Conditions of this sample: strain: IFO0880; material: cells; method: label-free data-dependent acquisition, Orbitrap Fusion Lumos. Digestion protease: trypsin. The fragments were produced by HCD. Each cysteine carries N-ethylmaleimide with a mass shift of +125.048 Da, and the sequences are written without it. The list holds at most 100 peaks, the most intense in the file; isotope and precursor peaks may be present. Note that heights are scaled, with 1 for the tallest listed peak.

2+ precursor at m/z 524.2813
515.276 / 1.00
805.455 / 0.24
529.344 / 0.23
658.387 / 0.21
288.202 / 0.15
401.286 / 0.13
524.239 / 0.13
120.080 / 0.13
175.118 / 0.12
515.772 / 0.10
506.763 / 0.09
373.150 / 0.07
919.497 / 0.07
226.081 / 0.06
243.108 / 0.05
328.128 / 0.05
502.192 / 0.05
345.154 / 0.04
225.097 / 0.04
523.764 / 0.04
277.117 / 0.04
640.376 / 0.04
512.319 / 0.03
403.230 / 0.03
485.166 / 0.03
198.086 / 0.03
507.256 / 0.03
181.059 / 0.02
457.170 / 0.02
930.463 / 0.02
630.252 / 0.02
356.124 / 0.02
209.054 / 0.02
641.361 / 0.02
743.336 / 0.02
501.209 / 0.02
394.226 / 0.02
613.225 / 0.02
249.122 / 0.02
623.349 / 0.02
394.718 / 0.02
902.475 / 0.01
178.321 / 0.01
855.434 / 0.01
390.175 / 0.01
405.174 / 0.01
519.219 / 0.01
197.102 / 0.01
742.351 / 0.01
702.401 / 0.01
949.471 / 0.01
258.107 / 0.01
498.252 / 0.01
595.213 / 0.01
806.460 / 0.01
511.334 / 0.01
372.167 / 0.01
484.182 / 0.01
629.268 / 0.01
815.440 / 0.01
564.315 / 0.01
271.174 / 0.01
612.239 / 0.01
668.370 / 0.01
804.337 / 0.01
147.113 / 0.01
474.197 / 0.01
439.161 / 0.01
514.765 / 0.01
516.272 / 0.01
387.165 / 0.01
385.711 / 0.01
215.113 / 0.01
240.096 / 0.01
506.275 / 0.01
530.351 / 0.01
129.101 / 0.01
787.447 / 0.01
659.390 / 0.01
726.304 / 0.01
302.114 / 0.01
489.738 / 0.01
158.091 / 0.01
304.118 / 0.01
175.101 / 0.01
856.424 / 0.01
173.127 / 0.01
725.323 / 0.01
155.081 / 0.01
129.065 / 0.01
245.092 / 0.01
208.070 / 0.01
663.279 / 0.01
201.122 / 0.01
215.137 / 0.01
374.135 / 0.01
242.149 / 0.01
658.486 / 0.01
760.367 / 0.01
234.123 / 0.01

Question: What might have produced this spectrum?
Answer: QNFEQILR
ID confidence: confident, 99%
Lower-ranked matches: nothing close

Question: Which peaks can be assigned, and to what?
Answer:
175.118 y1
288.202 y2
401.286 y3
529.344 y4
658.387 y5
805.455 y6
403.230 y6^2
919.497 y7
243.108 b2
390.175 b3
519.219 b4
760.367 b6
158.091 y1-NH3
271.174 y2-NH3
511.334 y4-H2O
512.319 y4-NH3
640.376 y5-H2O
641.361 y5-NH3
787.447 y6-H2O
394.226 y6-H2O^2
394.718 y6-NH3^2
902.475 y7-NH3
225.097 b2-H2O
226.081 b2-NH3
372.167 b3-H2O
373.150 b3-NH3
501.209 b4-H2O
502.192 b4-NH3
629.268 b5-H2O
630.252 b5-NH3
742.351 b6-H2O
743.336 b6-NH3
855.434 b7-H2O
856.424 b7-NH3
215.113 a2
515.276 precursor-H2O^2
240.096 internal-EQ-H2O
242.149 internal-QI
249.122 internal-FE-CO
258.107 internal-EQ
277.117 internal-FE
387.165 internal-FEQ-H2O
405.174 internal-FEQ
120.080 imm. F
530.351 y4 13C
659.390 y5 13C
806.460 y6 13C

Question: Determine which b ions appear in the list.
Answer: b2, b3, b4 and b6.

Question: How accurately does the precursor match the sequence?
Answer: The error is -2.7 ppm relative to the theoretical m/z of 524.2827.

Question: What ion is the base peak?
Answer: The ion observed at m/z 515.276 is precursor-H2O^2. It represents the whole peptide after loss of water.

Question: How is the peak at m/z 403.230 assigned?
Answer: The peak at m/z 403.230 is assigned to y6^2, which represents the last 6 residues (FEQILR), charge 2+.